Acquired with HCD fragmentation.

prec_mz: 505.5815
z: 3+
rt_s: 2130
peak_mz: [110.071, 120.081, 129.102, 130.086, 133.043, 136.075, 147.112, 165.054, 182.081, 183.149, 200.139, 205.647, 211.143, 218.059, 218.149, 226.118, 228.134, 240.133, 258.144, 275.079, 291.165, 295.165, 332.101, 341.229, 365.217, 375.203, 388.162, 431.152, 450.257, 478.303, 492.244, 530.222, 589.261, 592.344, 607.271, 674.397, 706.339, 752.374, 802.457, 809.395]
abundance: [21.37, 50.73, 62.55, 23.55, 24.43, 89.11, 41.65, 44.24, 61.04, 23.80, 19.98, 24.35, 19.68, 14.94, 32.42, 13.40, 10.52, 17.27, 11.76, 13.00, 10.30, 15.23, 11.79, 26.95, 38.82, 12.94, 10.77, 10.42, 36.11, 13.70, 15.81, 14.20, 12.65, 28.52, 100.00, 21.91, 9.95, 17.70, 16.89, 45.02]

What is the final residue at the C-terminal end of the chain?
K (lysine).

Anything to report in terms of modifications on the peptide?
Yes. Modification entry: carbamidomethylation on C8.

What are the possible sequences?
* KESFDVGC(cam)NLFAK	secure, 99%

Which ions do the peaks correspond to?
607.27 b5; 129.10 y1-H2O; 120.08 F immonium; 809.40 y7; 147.11 y1; 365.22 y3; 218.15 y2; 592.34 y5; 133.04 C(cam) immonium; 130.09 y1-NH3; 200.14 y2-H2O; 752.37 y6; 240.13 b2-H2O; 492.24 b4; 218.06 internal GC(cam); 478.30 y4; 275.08 internal C(cam)N; 375.20 internal NLF; 589.26 b5-H2O; 332.10 internal GC(cam)N; 258.14 b2; 388.16 internal C(cam)NL; 228.13 internal NL; 706.34 b6

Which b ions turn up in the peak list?
b2, b4, b5 and b6.

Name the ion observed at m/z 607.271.
That's b5 at m/z 607.271, in other words the first 5 residues (KESFD), charge 1+.